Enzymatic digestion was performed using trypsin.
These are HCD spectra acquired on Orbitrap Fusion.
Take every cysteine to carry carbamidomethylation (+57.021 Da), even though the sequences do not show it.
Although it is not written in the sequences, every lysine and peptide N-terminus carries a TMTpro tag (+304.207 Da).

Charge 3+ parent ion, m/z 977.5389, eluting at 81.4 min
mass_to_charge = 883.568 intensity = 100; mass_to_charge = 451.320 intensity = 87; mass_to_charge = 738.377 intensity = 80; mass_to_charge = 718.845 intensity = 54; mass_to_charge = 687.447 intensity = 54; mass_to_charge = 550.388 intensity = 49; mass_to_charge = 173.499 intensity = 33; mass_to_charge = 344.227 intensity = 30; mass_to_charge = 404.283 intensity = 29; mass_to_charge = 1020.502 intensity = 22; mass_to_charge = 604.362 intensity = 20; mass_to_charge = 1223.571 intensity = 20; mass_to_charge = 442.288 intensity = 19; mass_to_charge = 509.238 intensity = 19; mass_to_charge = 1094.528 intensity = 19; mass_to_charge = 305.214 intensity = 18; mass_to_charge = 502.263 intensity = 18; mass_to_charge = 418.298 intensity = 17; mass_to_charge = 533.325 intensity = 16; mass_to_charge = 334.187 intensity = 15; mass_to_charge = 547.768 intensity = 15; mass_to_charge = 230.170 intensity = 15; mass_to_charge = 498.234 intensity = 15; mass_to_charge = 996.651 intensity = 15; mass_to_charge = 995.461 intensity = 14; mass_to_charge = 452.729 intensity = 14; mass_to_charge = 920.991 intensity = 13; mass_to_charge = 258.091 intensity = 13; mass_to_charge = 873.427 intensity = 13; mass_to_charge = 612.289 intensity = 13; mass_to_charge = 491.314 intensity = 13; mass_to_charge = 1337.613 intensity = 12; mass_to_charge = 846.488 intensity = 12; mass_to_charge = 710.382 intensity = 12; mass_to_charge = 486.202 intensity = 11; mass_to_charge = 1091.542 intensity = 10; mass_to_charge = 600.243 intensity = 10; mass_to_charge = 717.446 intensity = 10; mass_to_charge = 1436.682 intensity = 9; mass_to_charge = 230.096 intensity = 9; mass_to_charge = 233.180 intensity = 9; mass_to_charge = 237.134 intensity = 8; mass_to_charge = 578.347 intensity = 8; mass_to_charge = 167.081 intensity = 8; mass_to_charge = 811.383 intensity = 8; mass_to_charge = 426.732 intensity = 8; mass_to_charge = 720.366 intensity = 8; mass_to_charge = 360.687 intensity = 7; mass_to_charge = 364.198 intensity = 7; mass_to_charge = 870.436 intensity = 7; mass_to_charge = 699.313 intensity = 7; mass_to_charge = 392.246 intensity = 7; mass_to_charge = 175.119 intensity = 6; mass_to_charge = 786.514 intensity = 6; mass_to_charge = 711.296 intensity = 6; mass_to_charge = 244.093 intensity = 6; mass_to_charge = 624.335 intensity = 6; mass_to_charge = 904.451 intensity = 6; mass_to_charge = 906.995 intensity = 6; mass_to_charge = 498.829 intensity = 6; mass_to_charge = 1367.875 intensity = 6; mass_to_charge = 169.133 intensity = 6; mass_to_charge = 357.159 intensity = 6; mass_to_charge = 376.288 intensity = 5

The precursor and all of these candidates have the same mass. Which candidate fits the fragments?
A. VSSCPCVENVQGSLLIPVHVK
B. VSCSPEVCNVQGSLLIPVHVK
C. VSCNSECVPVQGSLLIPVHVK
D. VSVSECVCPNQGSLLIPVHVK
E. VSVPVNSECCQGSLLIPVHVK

A.

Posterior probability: 99%
Marked peaks:
- y1+, 451.320
- y2+, 550.388
- y3+, 687.447
- y3++, 344.227
- y4+, 786.514
- y5+, 883.568
- y5++, 442.288
- y6+, 996.651
- y6++, 498.829
- b1+, 404.283
- b2+, 491.314
- b3+, 578.347
- b4+, 738.377
- b6+, 995.461
- b7+, 1094.528
- b8+, 1223.571
- b9+, 1337.613
- b10+, 1436.682
- b4-H2O+, 720.366
- a1+, 376.288
- a4+, 710.382
- int. CP-CO, 230.096
- int. VH, 237.134
- int. EN, 244.093
- int. CP, 258.091
- int. PVH, 334.187
- int. PCV, 357.159
- int. PCVE, 486.202
- int. PCVEN, 600.243
- int. PCVENV, 699.313
- intact tag, 305.214